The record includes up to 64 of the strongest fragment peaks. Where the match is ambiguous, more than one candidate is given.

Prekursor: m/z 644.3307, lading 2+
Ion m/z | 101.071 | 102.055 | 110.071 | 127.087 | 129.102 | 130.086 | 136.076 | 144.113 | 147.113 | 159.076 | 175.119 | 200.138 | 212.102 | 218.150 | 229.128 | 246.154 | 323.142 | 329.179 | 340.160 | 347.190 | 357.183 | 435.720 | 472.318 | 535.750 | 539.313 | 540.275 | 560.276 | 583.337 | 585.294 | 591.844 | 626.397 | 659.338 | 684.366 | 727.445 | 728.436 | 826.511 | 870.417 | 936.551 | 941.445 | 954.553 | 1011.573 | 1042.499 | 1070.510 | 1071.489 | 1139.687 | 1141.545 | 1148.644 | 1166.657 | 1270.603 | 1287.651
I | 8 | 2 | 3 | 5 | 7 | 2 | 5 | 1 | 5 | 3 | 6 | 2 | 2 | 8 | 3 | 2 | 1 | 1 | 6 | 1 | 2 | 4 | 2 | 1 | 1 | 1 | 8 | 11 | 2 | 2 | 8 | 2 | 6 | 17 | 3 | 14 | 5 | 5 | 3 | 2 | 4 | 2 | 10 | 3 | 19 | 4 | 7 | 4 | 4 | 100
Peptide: RVEAEVE[+57.0215]AEAK
P(correct): 40%
Also possible: other, probability 60%
Annotation: {"102.055": "immonium E", "129.102": "y1-H2O", "130.086": "y1-NH3", "147.113": "y1", "200.138": "y2-H2O", "218.150": "y2", "329.179": "y3-H2O", "347.190": "y3", "435.720": "b7^2+", "535.750": "b9^2+", "585.294": "b5", "684.366": "b6", "870.417": "b7", "1070.510": "b9", "1141.545": "b10", "1287.651": "prec"}

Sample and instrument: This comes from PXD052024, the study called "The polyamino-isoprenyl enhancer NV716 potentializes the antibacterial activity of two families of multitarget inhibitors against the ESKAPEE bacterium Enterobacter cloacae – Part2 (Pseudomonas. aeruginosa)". The sample was obtained from Pseudomonas aeruginosa BWHPSA046. Experimental condition: strain: PAO1; material: total cell lysate; extract: streptavidin enrichment of desthiobiotin-clicked proteins. Enzyme: trypsin. Instrument: Q Exactive Plus. Note that fragments of known charge are reported as if singly charged.